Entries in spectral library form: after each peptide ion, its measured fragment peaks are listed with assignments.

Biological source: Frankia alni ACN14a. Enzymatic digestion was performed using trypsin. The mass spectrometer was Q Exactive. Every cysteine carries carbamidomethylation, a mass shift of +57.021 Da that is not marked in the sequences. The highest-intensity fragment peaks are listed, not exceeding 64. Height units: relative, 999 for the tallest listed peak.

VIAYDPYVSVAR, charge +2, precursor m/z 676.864
110.072 ... 13, 129.102 ... 20, 136.076 ... 84 immonium Y
141.102 ... 18, 157.133 ... 20 int(IA-28), 175.119 ... 53 y1
185.129 ... 45 int(IA), 185.165 ... 739 a2, 207.113 ... 88 int(AY-28)
213.160 ... 503 b2, 233.128 ... 21 int(PY-28), 235.107 ... 52 int(AY)
246.156 ... 14 y2, 261.122 ... 32 int(PY), 272.173 ... 27
279.097 ... 30 int(YD), 284.197 ... 190 b3, 345.226 ... 12 y3
350.135 ... 66 int(AYD), 360.193 ... 20 int(PYV), 376.150 ... 13 int(YDP)
396.224 ... 83 y7^2, 419.267 ... 15, 429.213 ... 12
432.256 ... 71 y4, 463.221 ... 16 int(IAYD), 531.325 ... 46 y5
628.340 ... 16, 694.385 ... 41 y6, 699.375 ... 27
773.429 ... 13 y7-18, 774.413 ... 21 y7-17, 791.441 ... 999 y7
798.453 ... 22, 869.481 ... 24, 889.450 ... 11 y8-17
906.468 ... 177 y8, 1054.563 ... 31, 1069.533 ... 149 y9
1140.568 ... 384 y10
Match confidence: 99%

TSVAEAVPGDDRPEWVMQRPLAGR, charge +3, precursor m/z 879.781
189.087 ... 112 b2, 240.135 ... 60, 270.145 ... 385 b3-18
272.125 ... 90 int(AEA), 288.156 ... 211 b3, 359.193 ... 116 b4
362.207 ... 90, 404.250 ... 61, 440.211 ... 62
470.225 ... 75 b5-18, 475.293 ... 78, 488.236 ... 67 b5
513.317 ... 103 y5, 523.255 ... 88, 541.262 ... 303 b6-18
559.272 ... 286 b6, 570.966 ... 200, 571.301 ... 262
575.367 ... 86, 578.781 ... 75, 607.334 ... 299 y10^2
614.300 ... 66, 640.320 ... 81 b7-18, 657.355 ... 105
658.350 ... 81 b7, 660.670 ... 283, 693.690 ... 107
717.368 ... 255, 720.386 ... 300 y12^2, 771.413 ... 94
784.398 ... 72, 798.436 ... 357 y13^2, 817.085 ... 262 y22^3
846.422 ... 179 b16-18^2, 846.768 ... 110, 847.437 ... 216 y14-17^2
847.958 ... 315, 848.471 ... 223, 855.947 ... 731 y14^2
865.107 ... 176, 866.091 ... 91, 873.769 ... 364 p-18^3
912.457 ... 237, 961.489 ... 77, 973.001 ... 74
973.484 ... 90, 981.500 ... 184 y17-18^2, 981.987 ... 999 y17-17^2
990.495 ... 914 y17^2, 997.495 ... 92, 1003.542 ... 92
1031.508 ... 182 y18-17^2, 1032.521 ... 187, 1040.532 ... 193
1067.043 ... 190 y19-17^2, 1075.552 ... 241 y19^2, 1076.041 ... 357
1098.037 ... 97, 1140.093 ... 191 y20^2, 1166.583 ... 95 y21-18^2
1167.084 ... 203 y21-17^2, 1175.584 ... 327 y21^2, 1176.100 ... 291
1232.120 ... 82 b23^2
Match confidence: 99%